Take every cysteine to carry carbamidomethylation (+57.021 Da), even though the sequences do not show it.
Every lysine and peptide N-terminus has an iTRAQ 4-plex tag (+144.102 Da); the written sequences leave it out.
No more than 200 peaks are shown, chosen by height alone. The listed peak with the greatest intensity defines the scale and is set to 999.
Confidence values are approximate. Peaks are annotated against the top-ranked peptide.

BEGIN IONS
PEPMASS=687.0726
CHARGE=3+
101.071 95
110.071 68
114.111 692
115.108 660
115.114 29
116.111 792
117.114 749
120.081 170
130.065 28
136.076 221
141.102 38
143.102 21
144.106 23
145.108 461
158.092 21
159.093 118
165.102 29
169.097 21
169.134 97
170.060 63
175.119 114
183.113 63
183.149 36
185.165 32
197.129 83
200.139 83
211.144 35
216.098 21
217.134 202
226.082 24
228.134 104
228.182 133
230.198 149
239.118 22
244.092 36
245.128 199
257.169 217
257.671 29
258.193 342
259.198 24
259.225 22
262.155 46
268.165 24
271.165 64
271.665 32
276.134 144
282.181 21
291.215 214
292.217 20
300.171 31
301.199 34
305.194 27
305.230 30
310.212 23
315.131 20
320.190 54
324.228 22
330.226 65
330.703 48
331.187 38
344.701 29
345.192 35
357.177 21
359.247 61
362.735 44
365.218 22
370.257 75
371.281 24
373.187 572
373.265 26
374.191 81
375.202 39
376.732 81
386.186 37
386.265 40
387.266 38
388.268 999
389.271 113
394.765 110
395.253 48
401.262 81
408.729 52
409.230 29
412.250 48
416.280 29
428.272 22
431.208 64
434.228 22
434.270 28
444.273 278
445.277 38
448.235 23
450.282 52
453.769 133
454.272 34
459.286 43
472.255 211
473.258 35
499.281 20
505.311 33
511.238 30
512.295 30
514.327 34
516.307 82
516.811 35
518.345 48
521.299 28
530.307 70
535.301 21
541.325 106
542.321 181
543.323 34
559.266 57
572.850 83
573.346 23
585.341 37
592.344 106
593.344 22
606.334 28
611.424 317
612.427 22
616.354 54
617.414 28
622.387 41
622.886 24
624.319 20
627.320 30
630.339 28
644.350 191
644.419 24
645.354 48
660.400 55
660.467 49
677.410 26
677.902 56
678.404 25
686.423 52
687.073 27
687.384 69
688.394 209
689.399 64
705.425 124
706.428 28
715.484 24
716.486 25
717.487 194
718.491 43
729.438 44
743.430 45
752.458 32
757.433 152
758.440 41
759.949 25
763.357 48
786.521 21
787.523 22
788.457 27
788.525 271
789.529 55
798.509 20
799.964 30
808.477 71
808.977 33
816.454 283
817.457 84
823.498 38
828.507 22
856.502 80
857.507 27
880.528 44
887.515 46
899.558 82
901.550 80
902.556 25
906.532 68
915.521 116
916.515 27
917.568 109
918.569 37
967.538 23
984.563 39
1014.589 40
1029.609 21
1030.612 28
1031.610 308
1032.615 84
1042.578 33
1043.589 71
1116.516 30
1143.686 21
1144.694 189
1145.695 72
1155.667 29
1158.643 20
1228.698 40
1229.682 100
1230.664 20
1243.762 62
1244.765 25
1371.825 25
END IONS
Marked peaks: imm Q at 101.07 | tag reporter at 114.11 | tag reporter at 115.11 | tag reporter at 115.11 | tag reporter at 116.11 | tag reporter at 117.11 | imm F at 120.08 | cleaved tag at 145.11 | imm W at 159.09 | int(QV-CO) at 200.14 | int(NE-CO) at 216.10 | int(PF-CO) at 217.13 | int(NE-H2O) at 226.08 | int(QV) at 228.13 | a_1 at 230.20 | int(NE) at 244.09 | int(PF) at 245.13 | b_1 at 258.19 | b_1 13C at 259.20 | int(FQ) at 276.13 | y_1 at 291.22 | y_1 13C at 292.22 | int(NEA) at 315.13 | int(GK) at 330.23 | int(INE) at 357.18 | y_4 2+ at 359.25 | y_2-H2O at 370.26 | int(PFQ) at 373.19 | int(PFQ) 13C at 374.19 | int(FQV) at 375.20 | y_2 at 388.27 | y_2 13C at 389.27 | y_5 2+ at 394.77 | int(AGK) at 401.26 | a_2 at 416.28 | int(WPF) at 431.21 | b_2 at 444.27 | b_2 13C at 445.28 | y_6-H2O 2+ at 450.28 | y_6 2+ at 459.29 | int(PFQV) at 472.26 | int(PFQV) 13C at 473.26 | y_7 2+ at 516.31 | y_7 2+ 13C at 516.81 | int(EAGK) at 530.31 | b_3 at 541.33 | int(WPFQ) at 559.27 | y_8 2+ at 572.85 | int(PFQVI) at 585.34 | y_9 2+ at 622.39 | y_9 2+ 13C at 622.89 | y_3 at 660.47 | y_10-H2O 2+ at 677.41 | y_10-NH3 2+ at 677.90 | y_10-NH3 2+ 13C at 678.40 | precursor 3+ at 687.07 | y_4 at 717.49 | y_4 13C at 718.49 | y_11 2+ at 759.95 | a_5 at 788.46 | y_5 at 788.53 | y_5 13C at 789.53 | y_12-NH3 2+ at 799.96 | y_12 2+ at 808.48 | y_12 2+ 13C at 808.98 | b_5 at 816.45 | b_5 13C at 817.46 | y_6-H2O at 899.56 | b_6 at 915.52 | y_6 at 917.57 | y_6 13C at 918.57 | y_7-NH3 at 1014.59 | y_7 at 1031.61 | y_7 13C at 1032.62 | y_8 at 1144.69 | y_8 13C at 1145.70 | y_9 at 1243.76 | y_9 13C at 1244.77 | y_10 at 1371.83
Match: LWPFQVINEAGKPK
Assignment confidence: near certain, 99%
Precursor error: -1.5 ppm; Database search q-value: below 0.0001; Observed mass: 2058.196 Da; Residues the ladder does not order: none

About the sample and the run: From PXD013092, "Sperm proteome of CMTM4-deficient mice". Source species: Mus musculus. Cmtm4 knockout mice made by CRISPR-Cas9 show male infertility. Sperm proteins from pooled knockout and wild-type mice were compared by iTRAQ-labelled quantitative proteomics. Experimental condition: material: sperm; itraq mix: Cmtm4 knockout and wild type. The protease used was trypsin. Spectrometer: Q Exactive.